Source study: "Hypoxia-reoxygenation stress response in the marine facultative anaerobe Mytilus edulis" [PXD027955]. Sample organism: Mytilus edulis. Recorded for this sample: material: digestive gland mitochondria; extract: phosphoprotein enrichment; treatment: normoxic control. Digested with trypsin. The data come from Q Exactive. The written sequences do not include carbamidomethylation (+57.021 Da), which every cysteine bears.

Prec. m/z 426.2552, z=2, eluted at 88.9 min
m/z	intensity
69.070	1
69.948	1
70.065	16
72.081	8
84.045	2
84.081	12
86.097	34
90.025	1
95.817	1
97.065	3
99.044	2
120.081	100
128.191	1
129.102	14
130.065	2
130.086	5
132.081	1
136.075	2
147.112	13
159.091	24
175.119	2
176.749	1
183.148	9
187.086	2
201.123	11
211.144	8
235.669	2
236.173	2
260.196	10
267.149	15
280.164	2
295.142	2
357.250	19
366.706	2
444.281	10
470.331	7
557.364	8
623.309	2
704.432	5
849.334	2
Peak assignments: 70.065 (Imm-P) | 84.081 (Imm-K-17) | 86.097 (Imm-L/I) | 120.081 (Imm-F) | 129.102 (y(1)-18) | 130.086 (y(1)-17) | 147.112 (y(1)) | 183.148 (internal PL-28) | 201.123 (internal LS) | 211.144 (internal PL) | 260.196 (y(2)) | 267.149 (a(2)) | 295.142 (b(2)) | 357.250 (y(3)) | 444.281 (y(4)) | 557.364 (y(5)) | 704.432 (y(6))
Leading candidate: FFLSPLK
Estimated confidence: 99%
Alternatives: none
Formula: C44H66N8O9 | Precursor mass error: +0.7 ppm | Share of listed intensity explained: 79% | Bonds covered: 6 of 6 | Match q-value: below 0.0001 | From protein: Chloride channel CLIC-like protein 1 (MEDL_60750, A0A8S3UUC5) | Position in protein: 295-301 | Taxon: Mytilus edulis | Order not fixed by the main ion series: none